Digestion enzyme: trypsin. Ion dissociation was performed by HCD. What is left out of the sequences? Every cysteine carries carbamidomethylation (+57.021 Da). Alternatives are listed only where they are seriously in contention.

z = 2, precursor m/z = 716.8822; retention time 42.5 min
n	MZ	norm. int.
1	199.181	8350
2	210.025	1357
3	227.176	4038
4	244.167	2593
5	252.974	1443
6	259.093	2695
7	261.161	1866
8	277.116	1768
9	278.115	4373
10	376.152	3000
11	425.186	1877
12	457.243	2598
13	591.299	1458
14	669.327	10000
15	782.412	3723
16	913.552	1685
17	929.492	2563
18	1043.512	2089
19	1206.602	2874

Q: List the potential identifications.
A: LLYNFLPDYFK
Posterior probability: 0.99
Alternatives: nothing close

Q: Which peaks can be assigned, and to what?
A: 457.243 [y3] | 669.327 [y5] | 782.412 [y6] | 929.492 [y7] | 1043.512 [y8] | 1206.602 [y9] | 227.176 [b2] | 199.181 [a2] | 261.161 [internal-FL] | 278.115 [internal-YN] | 376.152 [internal-PDY] | 425.186 [internal-YNF]

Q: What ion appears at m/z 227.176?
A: For m/z 227.176, the assignment is b2: the first 2 residues (LL), charge 1+.